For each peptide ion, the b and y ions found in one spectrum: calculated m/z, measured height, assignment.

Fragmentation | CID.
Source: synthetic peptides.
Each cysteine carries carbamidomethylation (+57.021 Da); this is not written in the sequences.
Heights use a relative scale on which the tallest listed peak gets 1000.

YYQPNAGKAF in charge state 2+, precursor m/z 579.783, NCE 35
166.086=13 y1
237.123=46 y2
247.142=1 y5^2
304.164=5 y6^2
327.134=176 b2
352.690=3 y7^2
365.218=17 y3
416.719=77 y8^2
422.240=80 y4
455.193=296 b3
461.725=4 b8^2
493.277=38 y5
497.243=174 b9^2
552.245=6 b4
607.320=15 y6
666.288=18 b5
704.373=1000 y7
737.325=49 b6
794.347=12 b7
832.431=139 y8
922.442=71 b8
993.479=82 b9
995.495=11 y9

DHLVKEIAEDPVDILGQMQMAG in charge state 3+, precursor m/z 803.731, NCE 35
233.126=1 b4^2
253.093=16 b2
278.117=35 y3
297.174=4 b5^2
361.695=1 b6^2
366.177=28 b3
406.175=33 y4
418.237=35 b7^2
453.756=32 b8^2
465.246=62 b4
518.277=139 b9^2
537.216=70 y5
575.791=304 b10^2
593.341=53 b5
624.317=84 b11^2
673.851=241 b12^2
722.296=450 y7
722.383=450 b6
731.365=363 b13^2
787.907=749 b14^2
835.380=360 y8
835.467=360 b7
844.449=1000 b15^2
872.959=151 b16^2
906.504=25 b8
936.989=549 b17^2
948.464=100 y9
972.974=19 y18^2
1002.509=334 b18^2
1022.508=27 y19^2
1035.547=41 b9
1063.491=124 y10
1066.538=866 b19^2
1132.058=563 b20^2
1147.580=8 y21^2
1150.574=56 b10
1162.559=6 y11
1167.577=13 b21^2
1247.627=7 b11
1259.612=47 y12
1346.695=7 b12
1374.639=41 y13
1461.722=6 b13
1503.682=6 y14
1574.719=8 y15
1574.806=8 b14
1816.846=1 y17

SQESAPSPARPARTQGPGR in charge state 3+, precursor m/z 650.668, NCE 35
216.098=138 b2
232.140=7 y2
308.164=7 y6^2
329.193=49 y3
345.140=89 b3
386.215=48 y4
432.173=23 b4
470.260=274 y9^2
503.210=76 b5
514.273=44 y5
548.310=81 y10^2
583.829=25 y11^2
590.291=52 b12^2
600.262=43 b6
615.321=302 y6
632.355=466 y12^2
668.342=92 b13^2
675.871=88 y13^2
687.294=15 b7
718.866=64 b14^2
724.397=1000 y14^2
759.916=224 y15^2
771.422=6 y7
782.895=90 b15^2
784.347=26 b8
803.432=644 y16^2
811.406=50 b16^2
855.384=9 b9
859.932=422 b17^2
867.953=636 y17^2
888.443=214 b18^2
939.512=33 y9
1011.485=72 b10
1108.538=6 b11
1166.650=1 y11
1179.575=7 b12
1350.735=2 y13
1564.783=3 b15

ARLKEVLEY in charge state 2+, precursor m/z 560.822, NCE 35
182.081=90 y1
228.146=45 b2
299.687=14 b5^2
311.124=51 y2
341.230=92 b3
349.221=36 b6^2
390.711=120 y6^2
405.763=147 b7^2
424.208=68 y3
447.253=239 y7^2
469.325=210 b4
470.285=1000 b8^2
523.276=80 y4
525.303=56 y8^2
598.367=245 b5
652.319=24 y5
697.436=417 b6
780.414=23 y6
810.520=802 b7
893.498=43 y7
939.562=121 b8

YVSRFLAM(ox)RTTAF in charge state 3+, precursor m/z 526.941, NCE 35
166.086=47 y1
237.123=23 y2
253.640=1 b4^2
263.139=70 b2
298.164=1 y5^2
327.174=2 b5^2
338.171=3 y3
350.171=2 b3
371.681=5 y6^2
383.716=22 b6^2
407.200=17 y7^2
419.235=13 b7^2
439.219=6 y4
463.742=3 y8^2
492.752=13 b8^2
506.272=28 b4
537.276=1 y9^2
570.803=18 b9^2
595.320=10 y5
615.327=10 y10^2
621.327=25 b10^2
653.341=5 b5
658.843=1000 y11^2
671.850=136 b11^2
707.369=740 b12^2
708.377=209 y12^2
742.355=22 y6
766.425=9 b6
813.392=28 y7
837.462=4 b7
926.476=1 y8
1073.545=1 y9

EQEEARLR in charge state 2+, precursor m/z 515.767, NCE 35
175.119=433 y1
258.108=180 b2
258.174=180 y4^2
288.203=182 y2
322.696=260 y5^2
372.170=67 b6^2
387.151=122 b3
387.217=122 y6^2
428.712=172 b7^2
444.304=191 y3
451.246=1000 y7^2
516.194=20 b4
587.231=51 b5
644.384=140 y5
743.332=101 b6
773.426=44 y6
856.416=333 b7
901.485=30 y7

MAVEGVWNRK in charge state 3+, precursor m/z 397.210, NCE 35
147.113=7 y1
152.111=1 y2^2
203.085=57 b2
209.132=2 y3^2
302.153=23 b3
302.172=23 y4^2
303.214=6 y2
351.706=3 y5^2
380.217=44 y6^2
417.257=7 y3
431.196=5 b4
444.738=76 y7^2
488.217=13 b5
494.272=413 y8^2
522.258=4 b9^2
529.791=1000 y9^2
587.286=4 b6
603.336=13 y4
702.405=1 y5
759.426=3 y6
773.365=1 b7
888.469=1 y7